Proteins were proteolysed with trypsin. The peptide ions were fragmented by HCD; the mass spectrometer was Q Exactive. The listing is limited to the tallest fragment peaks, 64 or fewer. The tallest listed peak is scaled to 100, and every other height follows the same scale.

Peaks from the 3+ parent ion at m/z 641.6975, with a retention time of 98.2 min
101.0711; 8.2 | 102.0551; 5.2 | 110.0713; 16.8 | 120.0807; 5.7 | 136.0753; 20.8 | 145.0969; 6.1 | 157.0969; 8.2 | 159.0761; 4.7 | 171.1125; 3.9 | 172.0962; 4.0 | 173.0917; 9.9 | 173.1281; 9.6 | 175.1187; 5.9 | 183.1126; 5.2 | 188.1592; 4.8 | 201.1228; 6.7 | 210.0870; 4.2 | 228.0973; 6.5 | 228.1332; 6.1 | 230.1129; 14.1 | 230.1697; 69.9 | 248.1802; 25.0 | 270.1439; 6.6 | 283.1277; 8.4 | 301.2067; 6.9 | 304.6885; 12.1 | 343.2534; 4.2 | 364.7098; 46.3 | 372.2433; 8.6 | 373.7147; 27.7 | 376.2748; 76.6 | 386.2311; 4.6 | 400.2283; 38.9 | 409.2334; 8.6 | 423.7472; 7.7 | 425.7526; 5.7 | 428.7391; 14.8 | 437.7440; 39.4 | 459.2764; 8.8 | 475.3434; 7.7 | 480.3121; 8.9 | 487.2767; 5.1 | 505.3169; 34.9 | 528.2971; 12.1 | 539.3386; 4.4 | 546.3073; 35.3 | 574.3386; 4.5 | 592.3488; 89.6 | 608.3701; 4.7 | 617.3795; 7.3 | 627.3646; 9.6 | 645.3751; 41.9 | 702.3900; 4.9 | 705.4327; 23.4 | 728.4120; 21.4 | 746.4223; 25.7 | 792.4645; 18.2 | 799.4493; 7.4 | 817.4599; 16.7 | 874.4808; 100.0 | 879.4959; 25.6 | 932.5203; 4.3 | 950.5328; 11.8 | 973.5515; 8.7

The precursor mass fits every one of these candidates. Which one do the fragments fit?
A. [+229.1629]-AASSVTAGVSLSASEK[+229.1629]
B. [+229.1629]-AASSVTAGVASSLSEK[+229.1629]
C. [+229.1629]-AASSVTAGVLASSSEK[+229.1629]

B, sequence [+229.1629]-AASSVTAGVASSLSEK[+229.1629].

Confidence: 99%
Interpreted peaks:
376.27 → y1
505.32 → y2
592.35 → y3
705.43 → y4
792.46 → y5
879.50 → y6
950.53 → y7
301.21 → b1
372.24 → b2
459.28 → b3
546.31 → b4
645.38 → b5
746.42 → b6
817.46 → b7
874.48 → b8
973.55 → b9
574.34 → y3-H2O
932.52 → y7-H2O
528.30 → b4-H2O
627.36 → b5-H2O
728.41 → b6-H2O
799.45 → b7-H2O
617.38 → a5
145.10 → internal-TA-CO
157.10 → internal-GV
159.08 → internal-AS
171.11 → internal-VA
173.09 → internal-TA
173.13 → internal-VT-CO
183.11 → internal-VT-H2O
201.12 → internal-VT
228.13 → internal-AGV
230.11 → internal-TAG
102.06 → imm E
230.17 → intact tag